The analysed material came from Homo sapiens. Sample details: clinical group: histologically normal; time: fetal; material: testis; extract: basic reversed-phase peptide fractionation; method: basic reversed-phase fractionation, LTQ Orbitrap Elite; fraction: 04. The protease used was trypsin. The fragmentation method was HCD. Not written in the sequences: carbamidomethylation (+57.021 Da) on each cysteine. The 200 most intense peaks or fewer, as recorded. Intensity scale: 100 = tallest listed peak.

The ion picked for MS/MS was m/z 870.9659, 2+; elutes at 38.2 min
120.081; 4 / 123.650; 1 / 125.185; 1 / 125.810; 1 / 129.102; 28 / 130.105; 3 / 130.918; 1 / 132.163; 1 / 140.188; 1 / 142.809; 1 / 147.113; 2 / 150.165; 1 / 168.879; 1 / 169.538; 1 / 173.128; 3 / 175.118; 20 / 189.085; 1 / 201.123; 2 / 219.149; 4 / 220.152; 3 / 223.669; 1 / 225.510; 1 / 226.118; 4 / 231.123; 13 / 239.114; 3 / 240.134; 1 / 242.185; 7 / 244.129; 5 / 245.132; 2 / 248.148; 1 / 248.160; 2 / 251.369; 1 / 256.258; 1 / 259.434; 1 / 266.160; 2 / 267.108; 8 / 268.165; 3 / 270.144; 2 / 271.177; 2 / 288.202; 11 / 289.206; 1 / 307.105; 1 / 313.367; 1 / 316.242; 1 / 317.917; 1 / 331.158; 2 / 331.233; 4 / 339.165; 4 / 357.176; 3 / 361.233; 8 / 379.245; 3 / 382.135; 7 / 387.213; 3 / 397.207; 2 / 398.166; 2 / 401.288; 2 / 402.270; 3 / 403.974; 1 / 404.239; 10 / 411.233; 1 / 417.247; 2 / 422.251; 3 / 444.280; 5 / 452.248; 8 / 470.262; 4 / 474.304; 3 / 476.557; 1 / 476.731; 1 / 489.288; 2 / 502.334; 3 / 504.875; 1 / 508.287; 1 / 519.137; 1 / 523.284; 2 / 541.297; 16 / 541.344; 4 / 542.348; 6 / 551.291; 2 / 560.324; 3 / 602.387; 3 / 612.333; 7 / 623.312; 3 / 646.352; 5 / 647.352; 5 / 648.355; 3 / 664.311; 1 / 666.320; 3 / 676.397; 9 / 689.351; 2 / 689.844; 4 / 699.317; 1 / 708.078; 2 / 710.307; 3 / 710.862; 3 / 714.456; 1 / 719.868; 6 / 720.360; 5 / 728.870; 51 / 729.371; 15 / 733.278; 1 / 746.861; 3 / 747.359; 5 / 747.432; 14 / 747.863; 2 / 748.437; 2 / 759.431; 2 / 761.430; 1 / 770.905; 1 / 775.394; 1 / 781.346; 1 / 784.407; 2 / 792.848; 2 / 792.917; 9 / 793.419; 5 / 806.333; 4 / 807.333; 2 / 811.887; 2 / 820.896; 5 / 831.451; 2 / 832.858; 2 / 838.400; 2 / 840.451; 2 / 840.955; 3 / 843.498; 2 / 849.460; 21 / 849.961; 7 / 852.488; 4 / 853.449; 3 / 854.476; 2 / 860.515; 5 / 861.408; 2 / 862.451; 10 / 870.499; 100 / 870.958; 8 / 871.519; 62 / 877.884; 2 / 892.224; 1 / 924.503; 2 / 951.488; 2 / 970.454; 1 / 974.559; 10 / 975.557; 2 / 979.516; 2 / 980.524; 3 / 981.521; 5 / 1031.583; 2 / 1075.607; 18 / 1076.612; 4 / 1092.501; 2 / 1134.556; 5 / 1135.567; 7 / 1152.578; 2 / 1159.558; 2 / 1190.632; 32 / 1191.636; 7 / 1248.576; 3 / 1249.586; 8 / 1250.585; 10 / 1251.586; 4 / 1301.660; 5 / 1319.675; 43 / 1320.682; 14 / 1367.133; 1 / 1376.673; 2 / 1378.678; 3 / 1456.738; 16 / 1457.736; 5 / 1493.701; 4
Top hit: [Carbamyl]-LKHEDTNLASSTLLR
Confidence: 0.75
Other candidates: [Carbamyl]-LKHEDTNLASSTIIR (prob. 0.20)
Measured neutral mass: 1739.917 Da
Peak annotations under the best match:
y1 175.118
y2 288.202
y3 401.288
y4 502.334
y6 676.397
y7 747.432
y8 860.515
y9 974.559
y10 1075.607
y11 1190.632
y12 1319.675
y13 1456.738
y13^2+ 728.870
y14^2+ 792.917
b3 422.251
b4 551.291
b5 666.320
y2-NH3 271.177
y8-NH3 843.498
y12-H2O 1301.660
y13-H2O^2+ 719.868
y13-NH3^2+ 720.360
y14-NH3^2+ 784.407
b2-NH3 268.165
b3-H2O 404.239
b10-H2O 1134.556
b14-NH3^2+ 775.394
a1 129.102
parent-NH3^2+ 862.451
parent^2+ 870.958
internal-ST 189.085
internal-HE-CO 239.114
internal-KH 266.160
internal-HE 267.108
internal-HED 382.135
a1 iso1 130.105
y2 iso1 289.206
y13^2+ iso1 729.371
y7 iso1 748.437
y14^2+ iso1 793.419
y9 iso1 975.557
y10 iso1 1076.612
y11 iso1 1191.636
y12 iso1 1320.682
y13 iso1 1457.736